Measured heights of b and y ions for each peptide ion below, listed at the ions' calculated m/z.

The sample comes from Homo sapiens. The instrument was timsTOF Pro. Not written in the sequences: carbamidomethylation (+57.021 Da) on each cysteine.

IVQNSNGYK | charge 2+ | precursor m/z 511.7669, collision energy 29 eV
'310.176' '66.7' (y2)
'367.198' '30.0' (y3)
'481.241' '51.7' (y4)
'568.273' '42.5' (y5)
'682.315' '37.2' (y6)
'810.374' '100.0' (y7)
'876.421' '30.0' (b8)
'909.442' '41.6' (y8)

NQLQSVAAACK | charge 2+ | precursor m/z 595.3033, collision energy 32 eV
'243.109' '100.0' (b2)
'307.143' '85.1' (y2)
'449.218' '62.0' (y4)
'520.255' '71.9' (y5)
'706.355' '70.3' (y7)
'834.414' '95.0' (y8)
'947.498' '70.3' (y9)

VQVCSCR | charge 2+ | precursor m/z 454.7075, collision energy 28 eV
'228.134' '26.3' (b2)
'335.150' '30.9' (y2)
'422.182' '34.6' (y3)
'582.212' '15.2' (y4)
'681.281' '100.0' (y5)
'809.339' '12.5' (y6)

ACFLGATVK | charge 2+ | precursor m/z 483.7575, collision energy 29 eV
'232.075' '100.0' (b2)
'475.287' '29.8' (y5)
'588.372' '39.4' (y6)
'735.440' '40.9' (y7)
'895.471' '42.9' (y8)

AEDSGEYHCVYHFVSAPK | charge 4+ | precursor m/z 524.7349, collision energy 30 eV
'244.166' '58.1' (y2)
'315.203' '50.7' (y3)
'316.114' '47.8' (b3)
'402.235' '25.0' (y4)
'501.303' '59.6' (y5)
'604.300' '100.0' (y10(2+))
'648.372' '52.2' (y6)
'656.251' '55.9' (b11(2+))
'672.830' '69.1' (y11(2+))
'754.361' '56.6' (y12(2+))
'785.430' '26.5' (y7)
'948.494' '23.5' (y8)
'1207.593' '52.9' (y10)
'1311.495' '24.3' (b11)

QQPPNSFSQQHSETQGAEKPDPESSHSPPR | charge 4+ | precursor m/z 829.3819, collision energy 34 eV
'603.281' '83.7' (y11(2+))
'667.328' '8.5' (y12(2+))
'680.347' '36.2' (y6)
'748.332' '67.4' (b13(2+))
'798.856' '46.1' (b14(2+))
'926.914' '50.3' (b17(2+))
'993.475' '100.0' (y9)
'1018.469' '41.1' (y19(2+))
'1142.522' '58.2' (b10)
'1205.555' '45.4' (y11)

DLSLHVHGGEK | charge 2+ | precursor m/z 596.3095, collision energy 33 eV
'316.150' '48.8' (b3)
'390.198' '69.8' (y4)
'527.257' '43.6' (y5)
'566.293' '30.8' (b5)
'626.326' '55.2' (y6)
'665.362' '55.2' (b6)
'763.385' '100.0' (y7)
'802.421' '27.3' (b7)
'859.442' '70.4' (b8)
'876.469' '44.8' (y8)
'963.501' '34.3' (y9)
'1045.506' '43.6' (b10)

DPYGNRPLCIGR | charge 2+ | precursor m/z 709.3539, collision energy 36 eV
'433.172' '100.0' (b4)
'505.255' '60.2' (y4)
'618.339' '43.9' (y5)
'703.316' '82.1' (b6)
'715.392' '65.9' (y6)
'1186.567' '39.0' (b10)

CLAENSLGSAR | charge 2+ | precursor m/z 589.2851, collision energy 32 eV
'274.122' '45.0' (b2)
'333.188' '70.2' (y3)
'345.159' '73.5' (b3)
'390.210' '87.4' (y4)
'474.202' '47.7' (b4)
'503.294' '50.3' (y5)
'590.326' '72.9' (y6)
'704.369' '53.7' (y7)
'788.361' '39.1' (b7)
'833.411' '61.6' (y8)
'904.448' '100.0' (y9)
'1017.532' '80.8' (y10)

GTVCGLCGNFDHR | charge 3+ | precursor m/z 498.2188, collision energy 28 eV
'287.640' '12.0' (y4(2+))
'312.178' '56.7' (y2)
'418.175' '9.8' (b4)
'427.205' '30.8' (y3)
'453.188' '24.6' (y7(2+))
'475.197' '8.0' (b5)
'509.730' '11.9' (y8(2+))
'538.241' '8.6' (y9(2+))
'574.273' '15.6' (y4)
'618.256' '34.1' (y10(2+))
'667.790' '8.7' (y11(2+))
'688.316' '21.1' (y5)
'745.338' '100.0' (y6)
'748.312' '6.2' (b7)
'805.333' '5.1' (b8)
'905.368' '72.9' (y7)
'919.376' '19.6' (b9)
'1018.452' '11.2' (y8)
'1075.474' '13.4' (y9)
'1235.504' '8.5' (y10)